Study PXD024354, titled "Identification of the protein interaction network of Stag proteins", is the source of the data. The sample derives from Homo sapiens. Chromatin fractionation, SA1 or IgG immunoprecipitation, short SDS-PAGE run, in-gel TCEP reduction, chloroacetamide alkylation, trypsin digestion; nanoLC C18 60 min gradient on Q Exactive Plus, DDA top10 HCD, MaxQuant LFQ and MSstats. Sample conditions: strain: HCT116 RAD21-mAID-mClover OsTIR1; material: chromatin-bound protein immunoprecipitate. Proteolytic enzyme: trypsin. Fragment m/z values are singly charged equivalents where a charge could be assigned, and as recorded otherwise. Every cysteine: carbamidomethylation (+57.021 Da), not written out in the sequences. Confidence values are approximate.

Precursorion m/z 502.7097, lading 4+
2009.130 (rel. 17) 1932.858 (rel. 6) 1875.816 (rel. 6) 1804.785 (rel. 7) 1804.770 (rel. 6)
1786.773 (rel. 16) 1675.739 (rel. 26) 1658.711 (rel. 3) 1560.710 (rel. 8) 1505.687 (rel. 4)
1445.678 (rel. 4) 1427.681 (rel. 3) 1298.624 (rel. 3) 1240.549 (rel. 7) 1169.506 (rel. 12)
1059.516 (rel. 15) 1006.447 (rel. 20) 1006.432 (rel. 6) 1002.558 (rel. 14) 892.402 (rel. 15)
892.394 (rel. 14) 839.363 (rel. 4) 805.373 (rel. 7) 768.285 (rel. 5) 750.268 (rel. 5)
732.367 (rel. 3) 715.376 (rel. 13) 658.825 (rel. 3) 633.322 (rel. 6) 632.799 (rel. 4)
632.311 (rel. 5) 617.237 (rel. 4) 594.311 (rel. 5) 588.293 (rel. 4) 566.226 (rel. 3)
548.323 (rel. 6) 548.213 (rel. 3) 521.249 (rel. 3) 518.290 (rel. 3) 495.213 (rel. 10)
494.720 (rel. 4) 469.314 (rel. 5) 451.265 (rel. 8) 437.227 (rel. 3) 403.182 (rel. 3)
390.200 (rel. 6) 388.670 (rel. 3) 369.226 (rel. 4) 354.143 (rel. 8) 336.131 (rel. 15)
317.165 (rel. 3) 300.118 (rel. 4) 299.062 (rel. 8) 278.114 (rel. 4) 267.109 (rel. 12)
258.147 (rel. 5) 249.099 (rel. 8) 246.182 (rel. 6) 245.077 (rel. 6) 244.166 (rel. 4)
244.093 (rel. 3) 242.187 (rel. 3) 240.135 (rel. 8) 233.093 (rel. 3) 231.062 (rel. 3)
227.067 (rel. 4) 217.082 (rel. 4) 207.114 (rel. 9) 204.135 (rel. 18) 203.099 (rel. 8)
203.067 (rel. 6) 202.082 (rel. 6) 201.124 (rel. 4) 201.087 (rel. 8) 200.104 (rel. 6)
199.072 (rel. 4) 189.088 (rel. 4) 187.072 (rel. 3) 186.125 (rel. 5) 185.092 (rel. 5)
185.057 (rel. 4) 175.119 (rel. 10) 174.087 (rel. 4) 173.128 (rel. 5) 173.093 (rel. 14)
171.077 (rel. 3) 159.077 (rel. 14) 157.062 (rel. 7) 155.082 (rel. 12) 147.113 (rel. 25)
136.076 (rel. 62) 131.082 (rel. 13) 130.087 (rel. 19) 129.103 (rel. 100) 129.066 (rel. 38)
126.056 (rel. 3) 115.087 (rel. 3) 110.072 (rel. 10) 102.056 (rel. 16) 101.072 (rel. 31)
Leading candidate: EHSPDSDAYNSGDDKNEK
Estimated confidence: almost certain, 99%
Other contenders: nothing close
Modifications: none
Calculated mass: 2006.8090 Da
Explained intensity: 42%
Backbone bonds with an ion: 12 of 17
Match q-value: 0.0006
Protein match: Zinc finger CCCH domain-containing protein 13 (ZC3H13, Q5T200)
Residues: 843-860
Stretches of unproven order: E1-H2, P4-D5, S6-D7, G12-D13, N16-E17
Assignments:
102.056 a1
110.072 imm(H)
129.103 y1-18
130.087 y1-17
136.076 imm(Y)
147.113 y1
249.099 b2-18
258.147 y2-18
267.109 b2
300.118 internal-SPD
317.165 y5^2
336.131 b3-18
354.143 b3
390.200 y3
494.720 y9-18^2
495.213 y9-17^2
518.290 y4
548.213 b5-18
566.226 b5
633.322 y5
750.268 b7-18
768.285 b7
805.373 y7
892.402 y8
1006.447 y9
1169.506 y10
1240.549 y11